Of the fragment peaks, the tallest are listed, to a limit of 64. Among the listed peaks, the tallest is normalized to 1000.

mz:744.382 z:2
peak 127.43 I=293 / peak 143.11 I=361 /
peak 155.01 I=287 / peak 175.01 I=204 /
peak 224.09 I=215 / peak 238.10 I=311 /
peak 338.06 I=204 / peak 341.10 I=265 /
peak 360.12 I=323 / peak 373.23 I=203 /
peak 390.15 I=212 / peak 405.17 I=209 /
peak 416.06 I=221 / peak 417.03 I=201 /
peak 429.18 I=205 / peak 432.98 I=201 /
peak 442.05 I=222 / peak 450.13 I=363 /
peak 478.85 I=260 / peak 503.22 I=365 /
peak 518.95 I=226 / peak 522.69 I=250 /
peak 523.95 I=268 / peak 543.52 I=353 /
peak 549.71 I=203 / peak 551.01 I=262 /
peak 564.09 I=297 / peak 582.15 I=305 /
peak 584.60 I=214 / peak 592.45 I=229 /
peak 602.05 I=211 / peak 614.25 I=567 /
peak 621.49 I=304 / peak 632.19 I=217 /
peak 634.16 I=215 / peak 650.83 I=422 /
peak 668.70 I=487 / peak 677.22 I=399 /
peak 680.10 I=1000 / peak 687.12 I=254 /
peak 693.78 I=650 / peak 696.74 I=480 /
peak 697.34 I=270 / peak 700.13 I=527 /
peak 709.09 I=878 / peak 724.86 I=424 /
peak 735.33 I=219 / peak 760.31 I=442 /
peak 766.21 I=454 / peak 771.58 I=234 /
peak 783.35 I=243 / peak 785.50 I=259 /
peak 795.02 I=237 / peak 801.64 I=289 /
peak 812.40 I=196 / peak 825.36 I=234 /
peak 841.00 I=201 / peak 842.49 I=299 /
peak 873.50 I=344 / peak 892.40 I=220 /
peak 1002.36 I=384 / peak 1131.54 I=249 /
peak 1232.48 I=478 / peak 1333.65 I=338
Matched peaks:
b2 155.01
b3-H2O 238.10
y3 390.15
y4 503.22
b10 2+ 549.71
y5 632.19
parent-H2O 2+ 735.33
y6 760.31
y7 873.50
y8 1002.36
y9 1131.54
y10 1232.48
y11 1333.65
Possible peptides:
* GPTTEELKELQDK - 99%
Modified residues: none
Molecular formula: C63H106N16O25
Calculated monoisotopic mass: 1486.7515 Da
Intensity explained: 20%
Backbone bonds with an ion: 9 of 12
Protein: FeMo cofactor biosynthesis protein NifB (Tery_4133, Q10X83)
Neutral mass: 1486.749 Da

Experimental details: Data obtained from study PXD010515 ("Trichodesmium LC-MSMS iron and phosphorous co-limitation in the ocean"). This one is from Trichodesmium erythraeum IMS101. Sample details: strain: IMS101. Proteolytic enzyme: trypsin. The experiment used Orbitrap Fusion as its mass spectrometer. The fragment scans are low resolution (about ±0.5 m/z).